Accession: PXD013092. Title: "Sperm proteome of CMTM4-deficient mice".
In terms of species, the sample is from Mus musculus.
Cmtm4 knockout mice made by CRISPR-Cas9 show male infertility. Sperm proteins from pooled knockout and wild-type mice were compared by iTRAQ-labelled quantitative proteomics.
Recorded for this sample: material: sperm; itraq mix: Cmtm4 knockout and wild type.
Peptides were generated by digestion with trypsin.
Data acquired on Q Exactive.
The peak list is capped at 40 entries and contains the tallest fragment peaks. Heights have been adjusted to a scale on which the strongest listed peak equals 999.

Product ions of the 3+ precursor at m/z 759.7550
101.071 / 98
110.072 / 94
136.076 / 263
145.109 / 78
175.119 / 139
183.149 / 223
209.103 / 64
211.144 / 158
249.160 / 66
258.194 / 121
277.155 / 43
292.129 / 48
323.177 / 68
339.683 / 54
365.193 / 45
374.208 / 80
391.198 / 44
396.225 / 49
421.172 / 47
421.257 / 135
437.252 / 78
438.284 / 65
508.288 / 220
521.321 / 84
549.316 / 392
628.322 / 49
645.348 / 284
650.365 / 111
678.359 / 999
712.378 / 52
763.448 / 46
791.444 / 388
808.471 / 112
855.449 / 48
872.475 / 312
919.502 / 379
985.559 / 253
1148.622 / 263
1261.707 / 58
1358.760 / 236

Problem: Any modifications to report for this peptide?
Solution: Yes, it bears an iTRAQ 4-plex tag on the N-terminus.

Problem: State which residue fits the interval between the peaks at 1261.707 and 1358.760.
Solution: Here the gap is 97.053, a match for proline (P) with its residue mass of 97.053.

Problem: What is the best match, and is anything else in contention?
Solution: [iTRAQ4plex]-LYQELQPLYLNLHAYVR
Estimated confidence: 0.99

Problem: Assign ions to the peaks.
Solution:
ion	m/z
b4	678.359
b3	549.316
b5	791.444
b6	919.502
y7	872.475
y5	645.348
y9	1148.622
immonium Y	136.076
y8	985.559
y11	1358.760
PL-CO internal	183.149
y4	508.288
PL internal	211.144
y1	175.119
b2	421.257
b1	258.194
a4	650.365
immonium Q	101.071
immonium H	110.072
a3	521.321
PLY internal	374.208
intact tag	145.109
y3	437.252
y5++	323.177
LY-CO internal	249.160
HA internal	209.103
y10	1261.707
y5-NH3	628.322
YQ internal	292.129
y7-NH3	855.449
YQE internal	421.172
a5	763.448
NLH internal	365.193
YLN internal	391.198
LY internal	277.155

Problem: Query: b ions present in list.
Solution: b1, b2, b3, b4, b5 and b6.

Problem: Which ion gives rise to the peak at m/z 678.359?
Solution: m/z 678.359, ion b4, the first 4 residues (LYQE), charge 1+.

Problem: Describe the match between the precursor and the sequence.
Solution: Against the calculated m/z of 759.7553, the error is -0.3 ppm.

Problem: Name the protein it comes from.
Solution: Angiotensin-converting enzyme (Ace, P09470), residues 846 to 862.